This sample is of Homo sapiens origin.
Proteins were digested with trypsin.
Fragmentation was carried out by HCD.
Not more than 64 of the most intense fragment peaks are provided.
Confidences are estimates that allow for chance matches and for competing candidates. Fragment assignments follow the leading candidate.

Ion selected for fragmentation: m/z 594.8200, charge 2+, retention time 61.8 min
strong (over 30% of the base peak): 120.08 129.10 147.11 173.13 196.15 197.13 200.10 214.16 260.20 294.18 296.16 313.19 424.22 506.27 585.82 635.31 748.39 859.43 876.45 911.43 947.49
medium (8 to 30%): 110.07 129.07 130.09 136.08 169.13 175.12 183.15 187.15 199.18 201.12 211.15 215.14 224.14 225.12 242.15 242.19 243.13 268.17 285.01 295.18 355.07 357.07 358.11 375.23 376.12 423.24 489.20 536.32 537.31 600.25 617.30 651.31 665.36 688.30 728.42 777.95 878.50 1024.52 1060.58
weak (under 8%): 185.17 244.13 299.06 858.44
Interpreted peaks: 129.10 -> y1-H2O, 130.09 -> y1-NH3, 147.11 -> y1, 200.10 -> internal-AQ, 214.16 -> a2, 215.14 -> internal-IE-CO, 224.14 -> b2-H2O, 225.12 -> b2-NH3, 242.15 -> b2, 242.19 -> y2-H2O, 243.13 -> internal-IE, 260.20 -> y2, 295.18 -> b3-H2O, 296.16 -> b3-NH3, 313.19 -> b3, 358.11 -> internal-EMD-H2O, 375.23 -> y3, 376.12 -> internal-EMD, 423.24 -> b4-H2O, 424.22 -> b4-NH3, 489.20 -> internal-IEMD, 506.27 -> y4, 536.32 -> b5-H2O, 537.31 -> b5-NH3, 585.82 -> p-H2O^2, 617.30 -> y5-H2O, 635.31 -> y5, 665.36 -> b6-H2O, 748.39 -> y6, 858.44 -> y7-H2O, 859.43 -> y7-NH3, 876.45 -> y7, 911.43 -> b8-H2O, 947.49 -> y8, 1024.52 -> b9-H2O, 1060.58 -> y9
Proposed peptides:
* QLAQIEMDLK (prob. 99%)
Formula: C51H89N13O17S | Calculated mass: 1187.6220 Da | Precursor mass error: +2.9 ppm | Intensity explained: 71% | Bond coverage: 9 of 9 | From protein: V-type proton ATPase subunit C 2 (ATP6V1C2, Q8NEY4) | Taxon: Homo sapiens | Precursor neutral mass: 1187.625 Da | Order not fixed by the main ion series: none